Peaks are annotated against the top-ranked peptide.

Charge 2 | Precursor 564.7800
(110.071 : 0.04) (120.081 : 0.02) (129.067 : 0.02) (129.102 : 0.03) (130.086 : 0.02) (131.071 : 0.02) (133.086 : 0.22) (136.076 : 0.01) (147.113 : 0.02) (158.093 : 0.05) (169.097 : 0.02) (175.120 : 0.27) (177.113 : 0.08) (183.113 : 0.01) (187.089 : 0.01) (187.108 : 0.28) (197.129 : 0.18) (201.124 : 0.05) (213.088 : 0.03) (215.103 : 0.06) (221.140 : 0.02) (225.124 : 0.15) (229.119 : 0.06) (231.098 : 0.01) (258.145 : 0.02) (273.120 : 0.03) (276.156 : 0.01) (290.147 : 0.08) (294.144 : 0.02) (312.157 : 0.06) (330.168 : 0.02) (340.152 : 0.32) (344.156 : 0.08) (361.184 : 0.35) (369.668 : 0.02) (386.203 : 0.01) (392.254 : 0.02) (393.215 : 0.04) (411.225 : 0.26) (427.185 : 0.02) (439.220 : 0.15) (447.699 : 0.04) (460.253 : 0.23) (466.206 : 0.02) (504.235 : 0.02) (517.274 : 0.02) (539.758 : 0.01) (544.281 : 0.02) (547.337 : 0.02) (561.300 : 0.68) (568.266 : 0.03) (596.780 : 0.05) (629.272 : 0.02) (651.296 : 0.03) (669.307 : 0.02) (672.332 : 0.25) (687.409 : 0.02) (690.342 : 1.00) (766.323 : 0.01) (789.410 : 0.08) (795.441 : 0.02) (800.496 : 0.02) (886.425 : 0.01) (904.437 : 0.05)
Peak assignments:
| m/z | ion |
|---|---|
| 158.09 | y1-NH3 |
| 175.12 | y1 |
| 183.11 | int(TV-H2O) |
| 187.11 | int(DV-CO) |
| 197.13 | a2 |
| 201.12 | int(TV) |
| 213.09 | int(ET-H2O) |
| 215.10 | int(DV) |
| 225.12 | b2 |
| 229.12 | int(ID) |
| 231.10 | int(ET) |
| 273.12 | y2-NH3 |
| 290.15 | y2 |
| 312.16 | a3 |
| 330.17 | int(VET) |
| 340.15 | b3 |
| 344.16 | y3-NH3 |
| 361.18 | y3 |
| 386.20 | y7-H2O(2+) |
| 411.23 | a4 |
| 439.22 | b4 |
| 460.25 | y4 |
| 561.30 | y5 |
| 568.27 | b5 |
| 651.30 | b6-H2O |
| 669.31 | b6 |
| 672.33 | y6-H2O |
| 690.34 | y6 |
| 789.41 | y7 |
| 886.43 | y8-H2O |
| 904.44 | y8 |
Top candidate: (pyro)-QIDVETVADR (near certain)
Formula: C47H77N13O19 | Explained intensity: 83% | Cleavages seen: 8 of 9 | Source protein: Cofilin/actin-depolymerizing factor homolog (tsr, P45594) | Residues: 36-45 | Observed mass: 1127.545 Da | Stretches of unproven order: Q1-I2

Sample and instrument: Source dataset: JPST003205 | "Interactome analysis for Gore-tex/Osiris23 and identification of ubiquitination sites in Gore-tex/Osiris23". The biological material was derived from Drosophila melanogaster. The protease used was trypsin.